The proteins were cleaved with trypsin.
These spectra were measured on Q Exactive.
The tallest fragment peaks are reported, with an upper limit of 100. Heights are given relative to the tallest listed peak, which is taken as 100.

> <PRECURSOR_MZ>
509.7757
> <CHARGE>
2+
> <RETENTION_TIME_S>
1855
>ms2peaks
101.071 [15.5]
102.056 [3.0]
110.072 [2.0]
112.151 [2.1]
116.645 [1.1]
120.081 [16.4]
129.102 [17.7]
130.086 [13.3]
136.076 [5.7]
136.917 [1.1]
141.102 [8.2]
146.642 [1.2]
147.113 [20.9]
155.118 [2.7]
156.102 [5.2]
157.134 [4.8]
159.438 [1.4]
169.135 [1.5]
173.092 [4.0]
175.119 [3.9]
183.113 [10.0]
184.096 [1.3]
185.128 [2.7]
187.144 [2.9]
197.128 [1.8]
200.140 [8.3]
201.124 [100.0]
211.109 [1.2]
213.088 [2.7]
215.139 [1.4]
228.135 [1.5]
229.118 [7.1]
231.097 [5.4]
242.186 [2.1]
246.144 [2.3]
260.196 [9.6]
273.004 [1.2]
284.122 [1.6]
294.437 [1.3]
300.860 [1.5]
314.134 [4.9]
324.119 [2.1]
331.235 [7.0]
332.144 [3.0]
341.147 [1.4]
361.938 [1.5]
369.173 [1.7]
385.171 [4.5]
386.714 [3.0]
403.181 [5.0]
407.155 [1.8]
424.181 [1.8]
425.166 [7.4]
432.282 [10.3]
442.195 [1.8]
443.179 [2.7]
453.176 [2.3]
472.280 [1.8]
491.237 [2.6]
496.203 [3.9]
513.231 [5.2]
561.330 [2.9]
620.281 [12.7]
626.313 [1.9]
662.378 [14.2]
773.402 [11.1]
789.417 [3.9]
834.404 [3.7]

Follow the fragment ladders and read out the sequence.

The precursor at m/z 509.7757, charge 2+, has a neutral mass of 1017.537 Da.

y series read C-terminus first; origin at water plus a proton (19.018):
y1 147.113: +128.095 = K
y2 260.196: +113.083 = L/I
y3 331.235: +71.039 = A
y4 432.282: +101.047 = T
y5 561.330: +129.048 = E
y6 662.378: +101.048 = T
Subtracting the last y ion from MH+: 356.17 = a stretch that the mass alone does not identify

Result: [gap 356.17]TETALK, incomplete where a mass is shown. Any L could be I.

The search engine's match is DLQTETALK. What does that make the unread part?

- DLQ: calculated 356.170, observed 356.17
Its calculated mass is 1017.534 Da, and the precursor gives 1017.537.

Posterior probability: 99%
What each peak is: 147.113 [y_1], 260.196 [y_2], 331.235 [y_3], 432.282 [y_4], 561.330 [y_5], 662.378 [y_6], 229.118 [b_2], 129.102 [y_1-H2O], 130.086 [y_1-NH3], 242.186 [y_2-H2O], 773.402 [y_7-NH3], 386.714 [y_7-H2O++], 211.109 [b_2-H2O], 201.124 [a_2], 157.134 [internal AL-CO], 173.092 [internal TA], 185.128 [internal AL], 213.088 [internal TE-H2O], 231.097 [internal TE], 314.134 [internal TET-H2O], 332.144 [internal TET], 403.181 [internal TETA], 101.071 [imm. Q], 102.056 [imm. E]